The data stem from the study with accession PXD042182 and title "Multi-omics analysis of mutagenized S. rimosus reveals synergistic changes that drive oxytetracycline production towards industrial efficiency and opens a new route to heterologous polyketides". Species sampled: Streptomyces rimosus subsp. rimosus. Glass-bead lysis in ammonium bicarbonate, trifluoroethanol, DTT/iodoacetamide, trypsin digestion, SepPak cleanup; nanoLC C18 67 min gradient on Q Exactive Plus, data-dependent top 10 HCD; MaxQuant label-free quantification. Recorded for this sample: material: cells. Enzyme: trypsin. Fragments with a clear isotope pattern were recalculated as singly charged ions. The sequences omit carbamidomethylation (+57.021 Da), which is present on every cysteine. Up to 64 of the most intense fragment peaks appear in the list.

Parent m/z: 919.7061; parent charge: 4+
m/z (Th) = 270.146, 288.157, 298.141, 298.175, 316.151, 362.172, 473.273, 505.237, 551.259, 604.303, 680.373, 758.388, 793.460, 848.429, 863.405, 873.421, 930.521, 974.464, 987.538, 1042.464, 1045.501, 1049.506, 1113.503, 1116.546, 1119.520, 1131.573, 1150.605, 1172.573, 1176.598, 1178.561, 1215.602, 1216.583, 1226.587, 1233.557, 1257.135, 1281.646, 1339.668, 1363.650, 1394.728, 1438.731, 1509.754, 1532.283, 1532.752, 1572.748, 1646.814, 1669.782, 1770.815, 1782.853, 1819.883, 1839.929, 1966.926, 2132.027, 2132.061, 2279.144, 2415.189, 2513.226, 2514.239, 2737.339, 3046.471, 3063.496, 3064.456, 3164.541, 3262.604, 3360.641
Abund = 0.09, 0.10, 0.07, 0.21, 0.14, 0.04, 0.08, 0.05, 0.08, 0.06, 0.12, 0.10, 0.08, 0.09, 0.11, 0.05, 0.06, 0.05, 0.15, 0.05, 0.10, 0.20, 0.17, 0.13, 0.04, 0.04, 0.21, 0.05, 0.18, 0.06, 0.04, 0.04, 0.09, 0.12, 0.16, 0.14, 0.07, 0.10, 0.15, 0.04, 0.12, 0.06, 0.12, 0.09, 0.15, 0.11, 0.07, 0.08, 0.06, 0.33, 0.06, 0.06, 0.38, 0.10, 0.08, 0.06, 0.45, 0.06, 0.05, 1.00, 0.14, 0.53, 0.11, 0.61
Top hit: [+42.0106]-TATPVTPSAASHPHFPTSSLHDLMYGHIYASALR
Chance of being right: 0.90
Close rivals: none in contention
PTMs: acetylation on the N-terminus
Precursor error: +0.4 ppm
Protein's organism: Streptomyces rimosus
Observed mass: 3674.795 Da
Stretches of unproven order: T1-T3, P4-V5, P7-A10, S11-H12, P13-H14, P16-L20, Y29-R34
Assigned peaks:
680.373 → y6
793.460 → y7
930.521 → y8
987.538 → y9
1150.605 → y10
1281.646 → y11
1394.728 → y12
1509.754 → y13
1646.814 → y14
2132.061 → y19
2279.144 → y20
2513.226 → y22
1257.135 → y22^2
2737.339 → y24
3063.496 → y28
3164.541 → y29
3360.641 → y31
316.151 → b3
3046.471 → y28-17
298.141 → b3-18
288.157 → a3
270.146 → ATP internal
298.175 → TPV internal
551.259 → PSAASH internal